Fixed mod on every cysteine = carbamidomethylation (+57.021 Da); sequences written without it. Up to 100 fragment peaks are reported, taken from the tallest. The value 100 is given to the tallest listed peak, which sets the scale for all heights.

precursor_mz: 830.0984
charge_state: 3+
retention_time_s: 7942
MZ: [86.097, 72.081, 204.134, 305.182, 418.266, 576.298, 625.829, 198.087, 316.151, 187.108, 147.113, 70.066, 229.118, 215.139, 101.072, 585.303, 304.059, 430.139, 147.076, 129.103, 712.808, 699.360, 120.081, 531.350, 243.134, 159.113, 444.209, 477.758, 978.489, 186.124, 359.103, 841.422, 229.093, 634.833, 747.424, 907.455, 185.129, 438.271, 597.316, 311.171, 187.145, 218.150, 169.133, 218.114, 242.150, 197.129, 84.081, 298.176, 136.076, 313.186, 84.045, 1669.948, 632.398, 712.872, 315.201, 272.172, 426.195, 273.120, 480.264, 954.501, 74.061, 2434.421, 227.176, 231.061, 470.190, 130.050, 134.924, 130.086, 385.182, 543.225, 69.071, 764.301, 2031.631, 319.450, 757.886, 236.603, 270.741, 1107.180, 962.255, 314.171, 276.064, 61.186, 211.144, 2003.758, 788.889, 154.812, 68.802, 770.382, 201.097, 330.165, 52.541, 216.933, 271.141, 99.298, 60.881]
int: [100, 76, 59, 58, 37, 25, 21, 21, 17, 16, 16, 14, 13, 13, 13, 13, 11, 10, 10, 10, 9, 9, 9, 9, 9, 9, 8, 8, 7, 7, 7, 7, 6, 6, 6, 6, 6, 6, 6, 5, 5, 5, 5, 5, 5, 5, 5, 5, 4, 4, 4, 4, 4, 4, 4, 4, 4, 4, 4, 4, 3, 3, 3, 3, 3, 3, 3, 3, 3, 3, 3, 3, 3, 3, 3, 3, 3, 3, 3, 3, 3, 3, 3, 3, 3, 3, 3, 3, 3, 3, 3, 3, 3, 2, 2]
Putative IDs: {"IPVGACATALQSVEIACDTILTGK": "99%"}
PTMs: only the fixed ones
Elemental formula: C106H182N28O36S2
Precursor error: +0.8 ppm
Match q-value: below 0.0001
Protein match: Fatty acid synthase subunit alpha, fungi type (CNAG_02100, J9VSX5)
Neutral mass: 2487.273 Da
Peak labels: 86.097 imm. L/I, 72.081 imm. V, 204.134 y_2, 305.182 y_3, 418.266 y_4, 316.151 SVE internal, 187.108 y_2-17, 147.113 y_1, 70.066 imm. P, 229.118 VE internal, 215.139 TI internal, 101.072 imm. Q, 129.103 y_1-18, 531.350 y_5, 243.134 EI internal, 444.209 QSVE internal, 978.489 y_9, 186.124 y_2-18, 841.422 b_9, 747.424 y_7, 907.455 y_8, 185.129 AL internal, 438.271 b_5, 187.145 TI-28 internal, 169.133 PV-28 internal, 242.150 LQ internal, 197.129 PV internal, 84.081 imm. K-17, 313.186 ALQ internal, 84.045 imm. E-18, 632.398 y_6, 954.501 b_10, 74.061 y_1(2+), 227.176 IL internal, 130.086 y_1-17, 314.171 EIA internal, 276.064 CD internal, 211.144 b_2, 770.382 b_8, 330.165 DTI internal

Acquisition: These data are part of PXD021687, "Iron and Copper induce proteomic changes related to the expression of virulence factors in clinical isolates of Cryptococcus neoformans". Sample organism: Cryptococcus neoformans VNI. Sample details: strain: clinical isolate 2807 (VNI); material: cytoplasmic protein extract of yeast cells; medium: minimal medium. The proteins were cleaved with trypsin. The spectra were recorded on Q Exactive HF.